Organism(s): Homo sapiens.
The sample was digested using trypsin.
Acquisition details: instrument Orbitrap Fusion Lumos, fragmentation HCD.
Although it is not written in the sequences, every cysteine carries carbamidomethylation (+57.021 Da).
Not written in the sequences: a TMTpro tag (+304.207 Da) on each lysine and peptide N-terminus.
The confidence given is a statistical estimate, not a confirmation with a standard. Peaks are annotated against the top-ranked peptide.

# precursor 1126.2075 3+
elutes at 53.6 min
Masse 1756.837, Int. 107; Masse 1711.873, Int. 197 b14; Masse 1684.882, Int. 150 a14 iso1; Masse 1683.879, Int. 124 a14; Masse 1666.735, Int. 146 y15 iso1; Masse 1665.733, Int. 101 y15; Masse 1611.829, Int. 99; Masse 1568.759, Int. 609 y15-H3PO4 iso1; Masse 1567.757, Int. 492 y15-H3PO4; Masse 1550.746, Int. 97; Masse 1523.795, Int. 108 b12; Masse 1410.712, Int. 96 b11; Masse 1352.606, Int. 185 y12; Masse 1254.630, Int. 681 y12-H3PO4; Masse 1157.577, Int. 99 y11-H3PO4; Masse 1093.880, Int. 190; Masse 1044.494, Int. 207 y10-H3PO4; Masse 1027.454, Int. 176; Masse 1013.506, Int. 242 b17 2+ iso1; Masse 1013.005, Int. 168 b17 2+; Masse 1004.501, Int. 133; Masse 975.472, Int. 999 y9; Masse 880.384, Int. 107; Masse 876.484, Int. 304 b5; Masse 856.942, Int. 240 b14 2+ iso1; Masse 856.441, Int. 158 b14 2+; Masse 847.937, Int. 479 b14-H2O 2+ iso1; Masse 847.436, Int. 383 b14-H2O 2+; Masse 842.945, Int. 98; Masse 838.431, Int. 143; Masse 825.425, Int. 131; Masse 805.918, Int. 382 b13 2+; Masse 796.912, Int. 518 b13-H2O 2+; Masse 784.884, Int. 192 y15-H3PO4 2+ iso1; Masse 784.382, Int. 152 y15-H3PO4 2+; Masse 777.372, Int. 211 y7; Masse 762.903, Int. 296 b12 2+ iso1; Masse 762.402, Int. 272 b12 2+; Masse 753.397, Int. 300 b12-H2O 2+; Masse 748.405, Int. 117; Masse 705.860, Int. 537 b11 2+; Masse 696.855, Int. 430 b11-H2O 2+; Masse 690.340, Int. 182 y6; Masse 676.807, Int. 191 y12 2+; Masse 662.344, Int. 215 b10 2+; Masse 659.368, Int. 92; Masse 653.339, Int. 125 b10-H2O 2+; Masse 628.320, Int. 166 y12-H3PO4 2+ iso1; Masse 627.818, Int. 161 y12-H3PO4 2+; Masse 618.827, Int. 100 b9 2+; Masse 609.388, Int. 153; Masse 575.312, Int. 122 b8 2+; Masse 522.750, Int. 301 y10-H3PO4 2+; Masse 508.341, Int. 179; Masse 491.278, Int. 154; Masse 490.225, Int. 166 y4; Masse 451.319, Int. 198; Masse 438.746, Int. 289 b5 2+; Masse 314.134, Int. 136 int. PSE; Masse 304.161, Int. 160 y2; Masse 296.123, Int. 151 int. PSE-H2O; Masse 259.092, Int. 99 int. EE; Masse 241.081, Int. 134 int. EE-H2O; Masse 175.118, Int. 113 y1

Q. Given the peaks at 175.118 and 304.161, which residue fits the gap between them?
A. Here the gap is 129.043, a match for glutamate (E) with its residue mass of 129.043.

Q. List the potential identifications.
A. RNSVDTATSSSLSTPSEPLS[+79.9663]PTSSLGEER
How sure: 98%
Runners-up: none